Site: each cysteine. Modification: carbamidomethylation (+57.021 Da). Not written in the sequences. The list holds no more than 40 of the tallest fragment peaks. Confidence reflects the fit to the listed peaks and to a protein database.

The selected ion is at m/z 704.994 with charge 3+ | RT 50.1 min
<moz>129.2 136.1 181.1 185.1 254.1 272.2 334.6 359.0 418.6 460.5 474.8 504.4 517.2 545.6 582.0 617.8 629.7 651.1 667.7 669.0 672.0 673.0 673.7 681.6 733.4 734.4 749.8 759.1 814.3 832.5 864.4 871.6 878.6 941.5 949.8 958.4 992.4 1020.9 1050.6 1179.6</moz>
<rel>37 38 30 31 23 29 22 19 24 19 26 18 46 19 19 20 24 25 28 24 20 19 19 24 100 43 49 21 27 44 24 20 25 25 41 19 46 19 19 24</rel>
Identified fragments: 129.2 [b2]; 136.1 [imm. Y]; 517.2 [y4]; 733.4 [y6]; 814.3 [y13++ or y7-H2O]; 832.5 [y7]; 864.4 [y14++]; 958.4 [b9]; 992.4 [y8]
Match: GAEKTNVEEYCVSEGWVR (secure)
Molecular formula: C90H137N25O32S
Calculated monoisotopic mass: 2111.9582 Da
Backbone bonds with an ion: 7 of 17
From protein: DUF3297 family protein (BK022_07320, A0A1S1P7L2)
Residues the ladder does not order: G1-A2, E3-K4, T5-E9, S13-E14, G15-R18

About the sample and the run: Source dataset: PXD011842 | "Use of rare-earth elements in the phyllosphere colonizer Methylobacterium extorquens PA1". The sample originates from Methylorubrum extorquens PA1. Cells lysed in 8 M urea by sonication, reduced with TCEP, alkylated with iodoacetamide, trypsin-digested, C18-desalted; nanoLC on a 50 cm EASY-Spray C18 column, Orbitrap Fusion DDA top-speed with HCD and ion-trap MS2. Peptides were produced with trypsin as the protease. MS/MS on Orbitrap Fusion, fragmentation by HCD. Low-resolution MS/MS; allow 0.5 m/z on fragment masses.